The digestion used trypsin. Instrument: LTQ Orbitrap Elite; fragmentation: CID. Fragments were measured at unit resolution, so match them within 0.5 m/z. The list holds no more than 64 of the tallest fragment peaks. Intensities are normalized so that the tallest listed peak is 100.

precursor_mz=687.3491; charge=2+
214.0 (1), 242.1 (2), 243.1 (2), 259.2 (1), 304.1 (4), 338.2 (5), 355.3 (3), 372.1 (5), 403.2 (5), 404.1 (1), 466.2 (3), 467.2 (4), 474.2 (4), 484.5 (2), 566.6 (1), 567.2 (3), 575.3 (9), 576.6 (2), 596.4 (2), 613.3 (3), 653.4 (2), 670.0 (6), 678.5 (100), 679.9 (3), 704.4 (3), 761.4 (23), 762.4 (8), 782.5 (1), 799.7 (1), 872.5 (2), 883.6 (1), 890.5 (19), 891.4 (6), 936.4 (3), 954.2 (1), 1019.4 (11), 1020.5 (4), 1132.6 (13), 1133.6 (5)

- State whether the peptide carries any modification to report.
  No, there is none to report.

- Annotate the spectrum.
  304.1 [y2 +ER] | 403.2 [y3 +V] | 474.2 [y4 +A] | 575.3 [y5 +T] | 704.4 [y6 +E] | 761.4 [y7 +G] | 890.5 [y8 +E] | 1019.4 [y9 +E] | 1132.6 [y10 +L] | 355.3 [b3 +QIL] | 613.3 [b5 +EE] | 338.2 [b3-NH3] | 466.2 [b4-H2O] | 467.2 [b4-NH3] | 596.4 [b5-NH3] | 678.5 [prec-H2O²⁺] | 404.1 [y3+i] | 762.4 [y7+i] | 891.4 [y8+i] | 1020.5 [y9+i] | 1133.6 [y10+i]

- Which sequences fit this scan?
  1) QILEEGETAVER (confidence 99%)